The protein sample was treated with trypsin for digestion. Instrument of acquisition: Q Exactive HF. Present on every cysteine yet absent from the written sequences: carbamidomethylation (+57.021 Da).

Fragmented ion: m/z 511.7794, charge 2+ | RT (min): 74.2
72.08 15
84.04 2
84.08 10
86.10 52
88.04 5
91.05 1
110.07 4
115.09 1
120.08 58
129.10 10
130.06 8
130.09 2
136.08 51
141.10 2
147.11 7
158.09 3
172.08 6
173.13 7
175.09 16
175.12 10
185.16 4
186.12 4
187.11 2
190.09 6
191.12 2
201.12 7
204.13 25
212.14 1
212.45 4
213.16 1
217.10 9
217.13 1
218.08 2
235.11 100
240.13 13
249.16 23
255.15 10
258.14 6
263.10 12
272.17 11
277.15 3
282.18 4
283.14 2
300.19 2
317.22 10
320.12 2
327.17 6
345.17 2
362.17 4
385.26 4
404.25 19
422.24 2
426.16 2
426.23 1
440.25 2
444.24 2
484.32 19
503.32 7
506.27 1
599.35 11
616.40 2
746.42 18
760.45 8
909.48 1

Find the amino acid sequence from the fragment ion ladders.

The neutral mass is 1021.544 Da for the 2+ precursor at m/z 511.7794.

y series | from C-terminus | start H2O + H+ (19.018):
y1 147.11: +128.09 = K
y2 204.13: +57.02 = G
y3 317.22: +113.09 = L/I
y4 404.25: +87.03 = S
y5 503.32: +99.07 = V
y6 616.40: +113.08 = L/I
y8 760.45: +144.05 = maybe G + S; order not shown
MH+ minus the last y ion: 262.10 = maybe D + F; order not shown

b ladder, starting at 1.007 for a proton, read from the N-terminus:
b2 263.10: +262.09 = maybe D + F, or M + M; order not shown
b3 320.12: +57.02 = G

The complement of y 616.40 lies 87.04 from b 320.12: S

Together the steps give {262.09}GSLVSLGK, with each open stretch written as its mass. Leu and Ile weigh the same, so both are written L.

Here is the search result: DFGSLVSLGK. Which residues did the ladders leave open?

262.09: DF, 262.095 by calculation
Peptide mass: 1021.544 Da (calculated).

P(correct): 0.99
Matched peaks: 147.11 (y(1)) | 204.13 (y(2)) | 317.22 (y(3)) | 404.25 (y(4)) | 503.32 (y(5)) | 616.40 (y(6)) | 760.45 (y(8)) | 263.10 (b(2)) | 320.12 (b(3)) | 129.10 (y(1)-H2O) | 130.09 (y(1)-NH3) | 186.12 (y(2)-H2O) | 187.11 (y(2)-NH3) | 300.19 (y(3)-NH3) | 88.04 (a(1)) | 235.11 (a(2)) | 173.13 (int. SL-CO) | 185.16 (int. LV-CO) | 201.12 (int. SL) | 213.16 (int. LV) | 240.13 (int. GSL-H2O) | 258.14 (int. GSL) | 72.08 (immonium V) | 84.08 (immonium K-NH3) | 86.10 (immonium L/I) | 120.08 (immonium F)
Further peaks fit a co-eluting peptide: LYFDVIPR/2 at m/z 511.79, with 175.12 (y(1)) | 272.17 (y(2)) | 277.15 (b(2)) | 385.26 (y(3)) | 484.32 (y(4)) | 599.35 (y(5)) | 746.42 (y(6)) | 909.48 (y(7))